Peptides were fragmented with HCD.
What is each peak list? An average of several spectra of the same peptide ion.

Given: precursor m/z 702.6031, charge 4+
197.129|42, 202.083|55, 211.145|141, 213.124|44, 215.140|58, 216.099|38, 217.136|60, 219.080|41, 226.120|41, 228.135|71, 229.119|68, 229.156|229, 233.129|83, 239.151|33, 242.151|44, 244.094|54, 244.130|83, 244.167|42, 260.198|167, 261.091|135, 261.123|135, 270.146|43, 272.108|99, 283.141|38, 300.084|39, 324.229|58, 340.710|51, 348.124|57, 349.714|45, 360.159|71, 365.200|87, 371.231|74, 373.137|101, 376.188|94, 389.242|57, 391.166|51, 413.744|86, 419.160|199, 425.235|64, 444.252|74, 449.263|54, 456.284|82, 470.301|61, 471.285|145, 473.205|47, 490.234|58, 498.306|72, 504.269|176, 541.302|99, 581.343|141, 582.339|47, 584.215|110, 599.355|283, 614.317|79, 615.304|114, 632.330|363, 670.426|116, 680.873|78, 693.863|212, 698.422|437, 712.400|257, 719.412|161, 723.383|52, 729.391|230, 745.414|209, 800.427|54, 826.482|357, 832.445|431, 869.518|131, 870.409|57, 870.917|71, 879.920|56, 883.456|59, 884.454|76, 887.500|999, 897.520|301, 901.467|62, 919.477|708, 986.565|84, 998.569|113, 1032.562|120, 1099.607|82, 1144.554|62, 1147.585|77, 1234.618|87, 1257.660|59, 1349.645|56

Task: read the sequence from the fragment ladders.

With m/z 702.6031 and charge 4+, the precursor has a neutral mass of 2806.383 Da.

y ions read from the C-terminal end; the starting point is water plus a proton (19.018):
y2 260.198: +241.180 = maybe K + L/I; order not shown
y3 389.242: +129.044 = E
y4 504.269: +115.027 = D
y5 632.330: +128.061 = Q
y6 745.414: +113.084 = L/I
y7 832.445: +87.031 = S
y8 919.477: +87.032 = S
y9 1032.562: +113.085 = L/I
y10 1147.585: +115.023 = D
y11 1234.618: +87.033 = S
y12 1349.645: +115.027 = D
MH+ exceeds the last y ion by 1457.75, corresponding to residues not identified by this step

Take a proton (1.007) as the start and read the b series from the N-terminus:
b? 498.306: +497.299 = residues not identified by this step
b? 599.355: +101.049 = T
b? 698.422: +99.067 = V
b? 826.482: +128.060 = Q
b? 897.520: +71.038 = A
b? 998.569: +101.049 = T
b? 1099.607: +101.038 = T

From b 1099.607, y 1349.645 and the neutral mass: 359.15 = residues not identified by this step

That gives <gap 497.299>TVQATT<gap 359.15>DSDLSSLQDE<gap 241.180>; these steps do not settle the rest. Each L may be isoleucine.

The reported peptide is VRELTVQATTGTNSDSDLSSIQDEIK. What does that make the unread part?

VREL accounts for the 497.299 gap (calc. 497.296).
GTNS accounts for the 359.15 gap (calc. 359.144).
IK accounts for the 241.180 gap (calc. 241.179).
Its calculated mass is 2806.383 Da, and the precursor gives 2806.383.

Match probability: 99%
Assigned peaks: y2+ +IK at 260.198, y3+ +E at 389.242, y4+ +D at 504.269, y5+ +Q at 632.330, y6+ +I at 745.414, y7+ +S at 832.445, y8+ +S at 919.477, y9+ +L at 1032.562, y10+ +D at 1147.585, y11+ +S at 1234.618, y12+ +D at 1349.645, b4+ at 498.306, b5+ +T at 599.355, b6+ +V at 698.422, b6++ at 349.714, b7+ +Q at 826.482, b7++ at 413.744, b8+ +A at 897.520, b8++ at 449.263, b9+ +T at 998.569, b10+ +T at 1099.607, y3-H2O+ at 371.231, y5-H2O+ at 614.317, y5-NH3+ at 615.304, y8-H2O+ at 901.467, b2-NH3+ at 239.151, b5-H2O+ at 581.343, b6-H2O++ at 340.710, b10-H2O++ at 541.302, b17-NH3++ at 879.920, a6+ at 670.426, a8+ at 869.518, LT-H2O internal at 197.129, NS internal at 202.083, LT internal at 215.140, TN internal at 216.099, VQ internal at 228.135, DL internal at 229.119, IQ internal at 242.151, QD internal at 244.094, GTNS internal at 360.159, QDE internal at 373.137, b5-H2O+ M+1 at 582.339